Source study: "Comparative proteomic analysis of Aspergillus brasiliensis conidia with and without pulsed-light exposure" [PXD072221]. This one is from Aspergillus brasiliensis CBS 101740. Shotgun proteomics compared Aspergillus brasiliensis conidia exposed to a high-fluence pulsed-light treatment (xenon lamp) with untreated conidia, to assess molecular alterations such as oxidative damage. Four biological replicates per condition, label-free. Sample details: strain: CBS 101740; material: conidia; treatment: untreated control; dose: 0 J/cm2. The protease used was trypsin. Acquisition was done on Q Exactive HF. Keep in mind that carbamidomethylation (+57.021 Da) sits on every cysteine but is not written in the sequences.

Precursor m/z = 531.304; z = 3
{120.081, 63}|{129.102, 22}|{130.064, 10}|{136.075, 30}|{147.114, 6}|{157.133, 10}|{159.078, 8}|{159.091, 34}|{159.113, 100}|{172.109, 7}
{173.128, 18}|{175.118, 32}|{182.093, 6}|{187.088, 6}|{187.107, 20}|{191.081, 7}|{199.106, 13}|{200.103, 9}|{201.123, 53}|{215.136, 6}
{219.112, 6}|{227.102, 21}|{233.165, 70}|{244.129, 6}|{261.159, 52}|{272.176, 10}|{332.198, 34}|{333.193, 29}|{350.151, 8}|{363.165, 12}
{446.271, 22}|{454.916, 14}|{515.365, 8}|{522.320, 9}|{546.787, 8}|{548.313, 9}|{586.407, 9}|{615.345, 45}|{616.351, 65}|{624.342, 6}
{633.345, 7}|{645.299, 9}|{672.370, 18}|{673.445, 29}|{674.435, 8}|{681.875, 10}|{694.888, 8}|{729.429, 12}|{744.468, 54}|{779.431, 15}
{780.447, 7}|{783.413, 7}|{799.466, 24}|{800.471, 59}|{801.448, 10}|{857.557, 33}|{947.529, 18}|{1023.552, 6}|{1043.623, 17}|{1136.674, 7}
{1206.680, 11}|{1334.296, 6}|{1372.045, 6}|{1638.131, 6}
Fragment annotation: 175.118 y1 +R; 515.365 y4 +VLK; 586.407 y5 +A; 673.445 y6 +S; 744.468 y7 +A; 857.557 y8 +L; 1043.623 y9 +W; 522.320 y9^2+; 1206.680 y10 +Y; 187.107 b2 +SV; 694.888 y12-17^2+; 159.113 a2; 363.165 QAY internal; 136.075 imm Y; 159.091 imm W
Candidate: SVQAYWLASAVLKR (prob. 99%)
Modified residues: none
Chemical formula: C74H118N20O19
Theoretical neutral mass: 1590.8882 Da
Cleavages seen: 9 of 13
From protein: NAD(P)-binding domain-containing protein (ASPBRDRAFT_46826, A0A1L9UAC9)
Location: 190-203
Species: Aspergillus brasiliensis
Observed mass: 1590.890 Da
Order not shown by the fragments: S1-V2, Q3-A4, V11-K13